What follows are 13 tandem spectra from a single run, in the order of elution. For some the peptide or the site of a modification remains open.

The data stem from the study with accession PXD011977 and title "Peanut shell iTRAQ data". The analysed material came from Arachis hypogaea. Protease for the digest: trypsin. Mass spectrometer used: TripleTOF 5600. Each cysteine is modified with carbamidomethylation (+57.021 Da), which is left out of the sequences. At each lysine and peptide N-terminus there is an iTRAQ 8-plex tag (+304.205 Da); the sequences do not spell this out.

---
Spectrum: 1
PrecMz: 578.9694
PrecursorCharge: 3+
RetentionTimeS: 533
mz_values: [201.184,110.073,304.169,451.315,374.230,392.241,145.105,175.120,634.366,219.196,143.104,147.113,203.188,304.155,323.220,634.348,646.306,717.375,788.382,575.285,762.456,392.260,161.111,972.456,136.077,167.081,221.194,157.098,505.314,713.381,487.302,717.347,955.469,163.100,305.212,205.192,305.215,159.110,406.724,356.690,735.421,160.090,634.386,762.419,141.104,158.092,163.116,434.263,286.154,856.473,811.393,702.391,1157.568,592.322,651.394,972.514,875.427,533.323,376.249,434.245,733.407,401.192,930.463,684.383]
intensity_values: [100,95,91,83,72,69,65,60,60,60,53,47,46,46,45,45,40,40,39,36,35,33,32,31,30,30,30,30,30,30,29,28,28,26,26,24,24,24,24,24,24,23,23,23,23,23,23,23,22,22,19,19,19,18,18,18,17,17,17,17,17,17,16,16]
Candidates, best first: {"SLEQPSAAAGVDER picked at isotope +1": "99%"}
Modified residues: only the fixed ones; Elemental formula: C65[13C]7H120N21[15N]O27; Theoretical neutral mass: 1732.8898 Da; Bonds covered: 11 of 13; Precursor neutral mass: 1733.886 Da (M+1 peak)
Annotated peaks: 158.09 [y1-NH3], 175.12 [y1], 286.15 [y2-H2O], 304.16 [y2], 305.21 [intact tag], 392.24 [b1], 505.31 [b2], 575.29 [y5], 634.37 [b3], 646.31 [y6], 717.35 [y7], 762.42 [b4], 788.38 [y8], 875.43 [y9], 972.46 [y10]

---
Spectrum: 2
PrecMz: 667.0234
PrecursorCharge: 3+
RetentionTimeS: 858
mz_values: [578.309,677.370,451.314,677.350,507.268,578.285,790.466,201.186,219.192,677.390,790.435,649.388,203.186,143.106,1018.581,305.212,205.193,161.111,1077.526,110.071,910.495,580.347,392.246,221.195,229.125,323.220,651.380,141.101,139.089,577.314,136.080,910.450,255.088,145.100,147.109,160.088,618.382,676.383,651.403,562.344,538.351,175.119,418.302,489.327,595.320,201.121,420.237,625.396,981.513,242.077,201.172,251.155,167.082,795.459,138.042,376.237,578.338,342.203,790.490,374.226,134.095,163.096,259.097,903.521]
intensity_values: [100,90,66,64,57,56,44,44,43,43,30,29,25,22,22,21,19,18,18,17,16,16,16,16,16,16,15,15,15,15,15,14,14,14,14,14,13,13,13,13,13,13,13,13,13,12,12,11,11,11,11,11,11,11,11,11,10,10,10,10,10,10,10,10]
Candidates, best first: {"SDAVILDAN[Deamidated]GSAEK": "98%"}
Modified residues: deamidation on N9; Elemental formula: C71[13C]14H143N21[15N]2O31; Theoretical neutral mass: 1998.0731 Da; Precursor error: -12.3 ppm; Bonds covered: 10 of 13; Precursor neutral mass: 1998.048 Da
Annotated peaks: 305.21 [intact tag], 342.20 [int(ILD)], 392.25 [b1], 451.31 [y1], 507.27 [b2], 562.34 [y2-H2O], 578.31 [b3], 649.39 [a4], 651.40 [y3], 677.37 [b4], 790.47 [b5], 795.46 [y5], 910.50 [y6], 981.51 [y7], 1018.58 [b7]

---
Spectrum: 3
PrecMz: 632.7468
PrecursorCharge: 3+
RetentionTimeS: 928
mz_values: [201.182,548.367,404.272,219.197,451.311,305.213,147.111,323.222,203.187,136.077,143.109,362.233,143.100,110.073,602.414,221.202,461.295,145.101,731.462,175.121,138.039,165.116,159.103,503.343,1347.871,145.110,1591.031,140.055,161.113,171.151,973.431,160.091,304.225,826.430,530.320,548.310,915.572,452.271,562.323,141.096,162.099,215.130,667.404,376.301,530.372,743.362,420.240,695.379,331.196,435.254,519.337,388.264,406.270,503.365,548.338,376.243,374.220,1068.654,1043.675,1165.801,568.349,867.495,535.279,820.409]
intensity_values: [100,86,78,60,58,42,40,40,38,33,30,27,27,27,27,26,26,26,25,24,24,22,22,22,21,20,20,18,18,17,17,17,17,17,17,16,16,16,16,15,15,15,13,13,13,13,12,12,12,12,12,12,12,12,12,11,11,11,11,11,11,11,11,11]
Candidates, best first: {"VVVELAKPK picked at isotope +1": "99%"}
Modified residues: only the fixed ones; Elemental formula: C67[13C]21H155N20[15N]3O21; Theoretical neutral mass: 1894.2383 Da; Bonds covered: 7 of 8; Precursor neutral mass: 1895.219 Da (M+1 peak)
Annotated peaks: 305.21 [intact tag], 404.27 [b1], 451.31 [y1], 503.34 [b2], 548.37 [y2], 602.41 [b3], 731.46 [b4], 915.57 [b6], 1347.87 [b7]

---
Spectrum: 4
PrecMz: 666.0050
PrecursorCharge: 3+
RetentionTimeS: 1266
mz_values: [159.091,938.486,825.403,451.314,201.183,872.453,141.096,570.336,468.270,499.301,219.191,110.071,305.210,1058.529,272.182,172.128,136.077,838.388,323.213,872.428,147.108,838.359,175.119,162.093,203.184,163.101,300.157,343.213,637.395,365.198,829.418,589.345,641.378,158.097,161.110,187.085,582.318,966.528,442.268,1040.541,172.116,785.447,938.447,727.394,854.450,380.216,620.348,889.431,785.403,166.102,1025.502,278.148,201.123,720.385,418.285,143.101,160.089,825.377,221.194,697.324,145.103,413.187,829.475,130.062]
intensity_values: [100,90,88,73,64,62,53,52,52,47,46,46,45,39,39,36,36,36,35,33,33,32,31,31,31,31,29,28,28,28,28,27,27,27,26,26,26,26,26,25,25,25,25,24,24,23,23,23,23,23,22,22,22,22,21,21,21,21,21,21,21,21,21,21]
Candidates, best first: {"YGGN[Deamidated]QLWSGSAAGVAPR": "65%", "YGGNQ[Deamidated]LWSGSAAGVAPR": "25%"}
Precursor neutral mass: 1994.993 Da
Annotated peaks under the best match: 136.08 [imm(Y)], 159.09 [imm(W)], 175.12 [y1], 305.21 [intact tag], 343.21 [y3], 468.27 [b1], 499.30 [y5], 570.34 [y6], 582.32 [b3], 641.38 [y7], 825.40 [b5], 854.45 [y10-H2O], 872.45 [y10], 938.49 [b6], 1040.54 [y11-H2O], 1058.53 [y11]

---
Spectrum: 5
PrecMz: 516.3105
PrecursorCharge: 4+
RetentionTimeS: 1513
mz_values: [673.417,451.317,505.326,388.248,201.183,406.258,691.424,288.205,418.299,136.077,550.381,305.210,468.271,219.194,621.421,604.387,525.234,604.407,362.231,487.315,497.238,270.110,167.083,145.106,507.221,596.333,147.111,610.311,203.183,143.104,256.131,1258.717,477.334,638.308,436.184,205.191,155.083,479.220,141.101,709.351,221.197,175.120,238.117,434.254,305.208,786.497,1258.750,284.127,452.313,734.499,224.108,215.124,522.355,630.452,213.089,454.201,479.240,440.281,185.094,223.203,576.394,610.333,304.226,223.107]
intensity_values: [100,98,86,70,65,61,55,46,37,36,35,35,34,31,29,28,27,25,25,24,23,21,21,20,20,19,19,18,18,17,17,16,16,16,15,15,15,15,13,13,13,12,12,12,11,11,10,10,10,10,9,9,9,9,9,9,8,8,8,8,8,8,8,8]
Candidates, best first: {"TVVSIPN[Deamidated]GPSALAVK": "80%", "TVVSIPNGPSALAVK picked at isotope +1": "10%"}
The 1 Da shift has two readings: isotope or deamidation.
Precursor neutral mass: 2061.213 Da
Annotated peaks under the best match: 305.21 [intact tag], 406.26 [b1], 451.32 [y1], 477.33 [a2], 487.32 [b2-H2O], 505.33 [b2], 550.38 [y2], 576.39 [a3], 604.41 [b3], 621.42 [y3], 673.42 [b4-H2O], 691.42 [b4], 734.50 [y4], 786.50 [b5-H2O], 1258.72 [y10]

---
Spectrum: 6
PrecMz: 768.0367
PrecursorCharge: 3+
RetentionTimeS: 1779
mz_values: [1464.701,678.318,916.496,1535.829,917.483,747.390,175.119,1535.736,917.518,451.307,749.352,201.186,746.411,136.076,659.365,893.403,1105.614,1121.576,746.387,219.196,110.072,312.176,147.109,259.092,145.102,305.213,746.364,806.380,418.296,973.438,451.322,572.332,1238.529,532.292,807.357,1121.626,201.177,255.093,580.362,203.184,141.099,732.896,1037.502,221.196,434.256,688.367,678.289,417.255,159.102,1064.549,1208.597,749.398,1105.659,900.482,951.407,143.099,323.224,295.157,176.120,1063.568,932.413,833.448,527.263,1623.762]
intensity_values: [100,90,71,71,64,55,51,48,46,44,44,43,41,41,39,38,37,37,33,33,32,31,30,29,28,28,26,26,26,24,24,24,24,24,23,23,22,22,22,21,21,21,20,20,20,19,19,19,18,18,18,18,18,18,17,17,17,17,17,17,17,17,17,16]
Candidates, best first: {"EEDAGSGSGSGFGLSSFLHR picked at isotope +1": "99%"}
Modified residues: only the fixed ones; Elemental formula: C91[13C]7H149N28[15N]O35; Theoretical neutral mass: 2300.0976 Da; Bonds covered: 12 of 19; Precursor neutral mass: 2301.088 Da (M+1 peak)
Annotated peaks: 110.07 [imm(H)], 175.12 [y1], 295.16 [y2-NH3], 305.21 [intact tag], 312.18 [y2], 434.26 [b1], 532.29 [y9++], 572.33 [y4], 659.37 [y5], 678.32 [b3], 746.39 [y6], 747.39 [y6 M+1], 749.35 [b4], 806.38 [b5], 893.40 [b6], 916.50 [y8], 932.41 [b7-H2O], 1063.57 [y9], 1238.53 [b11], 1535.74 [y16-NH3], 1623.76 [y17]

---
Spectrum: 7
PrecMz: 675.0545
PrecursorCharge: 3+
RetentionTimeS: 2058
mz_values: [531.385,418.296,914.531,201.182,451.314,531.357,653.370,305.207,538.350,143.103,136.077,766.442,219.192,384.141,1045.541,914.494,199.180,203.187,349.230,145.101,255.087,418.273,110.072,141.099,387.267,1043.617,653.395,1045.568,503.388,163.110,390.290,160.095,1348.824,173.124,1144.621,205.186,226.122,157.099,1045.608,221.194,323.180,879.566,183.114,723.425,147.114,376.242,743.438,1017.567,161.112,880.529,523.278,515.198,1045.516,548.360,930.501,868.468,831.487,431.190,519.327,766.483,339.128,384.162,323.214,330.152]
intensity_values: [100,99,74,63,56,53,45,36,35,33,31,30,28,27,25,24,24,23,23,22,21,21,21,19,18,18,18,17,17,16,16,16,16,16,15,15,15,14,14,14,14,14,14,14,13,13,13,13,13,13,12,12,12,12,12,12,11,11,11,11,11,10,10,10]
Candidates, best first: {"LLPN[Deamidated]GNMVLIDSK": "65%", "LLPNGN[Deamidated]MVLIDSK": "30%"}
The doubt is over which residue is modified.
Precursor neutral mass: 2022.142 Da
Annotated peaks under the best match: 418.30 [b1], 451.31 [y1], 503.39 [a2], 531.39 [b2], 538.35 [y2], 653.37 [y3], 914.53 [b6], 1017.57 [a7], 1045.57 [b7], 1144.62 [b8]

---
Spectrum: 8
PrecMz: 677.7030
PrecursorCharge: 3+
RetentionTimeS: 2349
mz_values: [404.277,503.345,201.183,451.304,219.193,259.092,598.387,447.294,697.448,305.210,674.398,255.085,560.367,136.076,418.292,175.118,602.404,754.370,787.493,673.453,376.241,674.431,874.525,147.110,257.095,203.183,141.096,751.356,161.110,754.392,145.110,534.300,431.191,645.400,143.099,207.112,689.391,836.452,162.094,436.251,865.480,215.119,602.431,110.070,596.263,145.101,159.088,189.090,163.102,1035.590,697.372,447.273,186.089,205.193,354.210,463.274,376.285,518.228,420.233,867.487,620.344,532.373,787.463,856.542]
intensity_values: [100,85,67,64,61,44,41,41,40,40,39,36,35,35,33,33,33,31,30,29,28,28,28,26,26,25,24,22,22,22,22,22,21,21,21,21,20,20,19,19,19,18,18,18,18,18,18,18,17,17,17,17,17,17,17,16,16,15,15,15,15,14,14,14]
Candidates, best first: {"AALNLSGTMLGYYPVR picked at isotope +1": "85%"}
Modified residues: only the fixed ones; Elemental formula: C85[13C]7H148N23[15N]O25S; Theoretical neutral mass: 2029.0973 Da; Bonds covered: 8 of 15; Precursor neutral mass: 2030.087 Da (M+1 peak)
Annotated peaks: 136.08 [imm(Y)], 175.12 [y1], 305.21 [intact tag], 354.21 [y3-NH3], 376.24 [b1], 532.37 [a3], 534.30 [y4], 560.37 [b3], 697.37 [y5], 754.39 [y6], 787.49 [b5], 874.53 [b6]

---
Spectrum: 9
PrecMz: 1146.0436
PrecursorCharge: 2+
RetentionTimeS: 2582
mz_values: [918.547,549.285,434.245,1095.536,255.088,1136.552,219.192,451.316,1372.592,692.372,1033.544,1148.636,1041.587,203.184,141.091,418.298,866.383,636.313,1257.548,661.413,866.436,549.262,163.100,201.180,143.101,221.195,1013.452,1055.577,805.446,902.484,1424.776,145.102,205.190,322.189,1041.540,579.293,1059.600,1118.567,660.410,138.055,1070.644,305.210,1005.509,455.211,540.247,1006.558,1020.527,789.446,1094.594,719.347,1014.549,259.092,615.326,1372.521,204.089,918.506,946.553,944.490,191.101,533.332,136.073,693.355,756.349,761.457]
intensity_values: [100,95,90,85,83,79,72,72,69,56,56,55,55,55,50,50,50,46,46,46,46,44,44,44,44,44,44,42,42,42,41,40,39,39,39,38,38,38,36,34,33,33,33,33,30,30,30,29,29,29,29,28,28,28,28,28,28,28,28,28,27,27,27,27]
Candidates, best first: {"EDSTEFEDDIIIQEFR picked at isotope +1": "99%"}
Modified residues: only the fixed ones; Elemental formula: C93[13C]7H152N23[15N]O37; Theoretical neutral mass: 2289.0955 Da; Bonds covered: 8 of 15; Precursor neutral mass: 2290.073 Da (M+1 peak)
Annotated peaks: 322.19 [y2], 549.29 [b2], 579.29 [y4], 636.31 [b3], 692.37 [y5], 719.35 [b4-H2O], 805.45 [y6], 918.55 [y7], 1136.55 [parent-H2O++], 1257.55 [b8], 1372.59 [b9]

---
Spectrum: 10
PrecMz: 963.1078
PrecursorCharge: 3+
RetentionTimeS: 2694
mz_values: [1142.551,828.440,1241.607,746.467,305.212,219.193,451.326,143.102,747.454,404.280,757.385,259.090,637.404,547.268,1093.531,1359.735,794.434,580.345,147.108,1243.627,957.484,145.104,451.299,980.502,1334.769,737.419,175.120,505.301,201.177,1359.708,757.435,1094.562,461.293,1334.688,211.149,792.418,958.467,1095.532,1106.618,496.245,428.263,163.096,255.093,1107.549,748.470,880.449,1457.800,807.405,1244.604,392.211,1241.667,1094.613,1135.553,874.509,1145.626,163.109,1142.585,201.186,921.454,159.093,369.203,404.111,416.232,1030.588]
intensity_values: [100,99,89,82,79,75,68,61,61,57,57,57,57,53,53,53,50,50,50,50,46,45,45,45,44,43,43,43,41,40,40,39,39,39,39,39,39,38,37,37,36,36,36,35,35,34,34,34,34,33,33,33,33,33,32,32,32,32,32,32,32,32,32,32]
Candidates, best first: {"VGFEGWNFCN[Deamidated]EVGQEAPLMGSPR picked at isotope +1": "70%", "VGFEGWN[Deamidated]FCNEVGQEAPLMGSPR picked at isotope +1": "15%", "VGFEGWN[Deamidated]FCN[Deamidated]EVGQEAPLMGSPR": "5%"}
The 1 Da shift has two readings: isotope or deamidation.
Precursor neutral mass: 2886.302 Da (M+1 peak)
Annotated peaks under the best match: 159.09 [imm(W)], 175.12 [y1], 305.21 [intact tag], 404.28 [b1], 416.23 [y4], 547.27 [y5], 737.42 [b4], 794.43 [b5], 828.44 [y8], 957.48 [y9], 980.50 [b6], 1094.56 [b7], 1142.55 [y11], 1241.61 [b8]

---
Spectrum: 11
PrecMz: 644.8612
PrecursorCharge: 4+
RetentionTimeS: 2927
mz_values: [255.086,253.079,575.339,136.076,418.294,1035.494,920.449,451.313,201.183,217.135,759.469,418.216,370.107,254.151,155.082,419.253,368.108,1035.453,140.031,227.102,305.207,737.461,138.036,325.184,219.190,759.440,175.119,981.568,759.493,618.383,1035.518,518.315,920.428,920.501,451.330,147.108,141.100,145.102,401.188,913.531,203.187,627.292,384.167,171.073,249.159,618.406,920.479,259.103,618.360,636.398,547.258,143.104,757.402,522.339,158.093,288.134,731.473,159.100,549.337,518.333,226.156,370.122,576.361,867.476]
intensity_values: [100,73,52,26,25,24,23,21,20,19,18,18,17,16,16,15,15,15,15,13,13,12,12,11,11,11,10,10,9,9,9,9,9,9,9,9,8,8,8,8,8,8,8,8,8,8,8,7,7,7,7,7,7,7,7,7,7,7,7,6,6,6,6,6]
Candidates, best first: {"GGVGAIPGVASFYIPFTNAK picked at isotope +2": "80%"}
Precursor neutral mass: 2575.416 Da (M+2 peak)
Annotated peaks: 136.08 [imm(Y)], 419.25 [b2], 451.31 [y1], 518.33 [b3], 575.34 [b4], 618.38 [y3-H2O], 636.40 [y3], 731.47 [a6], 759.47 [b6], 867.48 [y5-NH3], 913.53 [b8], 981.57 [y6]

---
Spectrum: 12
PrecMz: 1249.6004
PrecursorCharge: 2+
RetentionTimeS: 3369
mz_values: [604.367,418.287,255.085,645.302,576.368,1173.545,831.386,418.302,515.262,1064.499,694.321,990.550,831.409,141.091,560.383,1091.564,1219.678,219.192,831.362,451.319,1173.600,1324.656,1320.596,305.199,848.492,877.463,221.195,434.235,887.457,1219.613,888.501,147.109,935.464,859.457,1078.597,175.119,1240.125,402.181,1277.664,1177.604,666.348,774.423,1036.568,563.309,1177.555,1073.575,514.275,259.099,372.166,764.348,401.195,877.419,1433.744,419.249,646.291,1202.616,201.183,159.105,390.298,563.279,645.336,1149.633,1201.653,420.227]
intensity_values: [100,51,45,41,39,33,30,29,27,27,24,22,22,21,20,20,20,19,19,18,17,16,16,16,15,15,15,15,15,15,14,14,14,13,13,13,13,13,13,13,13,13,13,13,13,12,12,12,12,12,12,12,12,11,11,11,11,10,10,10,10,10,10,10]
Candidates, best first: {"EEMLQELFPTSELMPGADR picked at isotope +1": "85%"}
Modified residues: only the fixed ones; Elemental formula: C101[13C]7H173N26[15N]O36S2; Theoretical neutral mass: 2496.2183 Da; Bonds covered: 8 of 18; Precursor neutral mass: 2497.186 Da (M+1 peak)
Annotated peaks: 175.12 [y1], 515.26 [y5], 646.29 [y6], 666.35 [a3], 694.32 [b3], 935.46 [b5], 1064.50 [b6], 1173.55 [y11], 1177.60 [b7], 1240.13 [parent-H2O++], 1320.60 [y12], 1324.66 [b8]

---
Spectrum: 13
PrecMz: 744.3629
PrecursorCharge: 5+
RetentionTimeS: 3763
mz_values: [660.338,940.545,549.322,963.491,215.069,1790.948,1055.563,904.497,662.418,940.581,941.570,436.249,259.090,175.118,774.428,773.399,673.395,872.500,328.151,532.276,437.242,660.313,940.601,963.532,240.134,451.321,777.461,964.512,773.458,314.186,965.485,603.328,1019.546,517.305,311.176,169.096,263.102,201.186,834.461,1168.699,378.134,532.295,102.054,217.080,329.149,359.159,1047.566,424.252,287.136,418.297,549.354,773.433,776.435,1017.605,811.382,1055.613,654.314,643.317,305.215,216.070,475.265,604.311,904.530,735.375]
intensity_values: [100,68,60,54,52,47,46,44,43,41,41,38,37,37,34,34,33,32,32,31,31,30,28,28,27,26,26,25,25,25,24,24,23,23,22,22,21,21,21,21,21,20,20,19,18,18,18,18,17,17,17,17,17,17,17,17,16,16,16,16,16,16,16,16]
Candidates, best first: {"MLIDGEPAAALEEEATDFDFDLFVIGAGSGGVR picked at isotope +1": "90%"}
Modified residues: only the fixed ones; Elemental formula: C158[13C]7H254N39[15N]O55S; Theoretical neutral mass: 3715.8234 Da; Bonds covered: 12 of 32; Precursor neutral mass: 3716.778 Da (M+1 peak)
Annotated peaks: 102.05 [imm(E)], 175.12 [y1], 240.13 [int(PAA)], 314.19 [y3-NH3], 424.25 [int(PAAAL)], 436.25 [b1], 475.27 [y5], 532.28 [y6], 603.33 [y7], 643.32 [y8-NH3], 660.34 [y8], 662.42 [b3], 773.43 [y9], 777.46 [b4], 834.46 [b5], 872.50 [y10], 963.49 [y19-H2O++], 1019.55 [y11]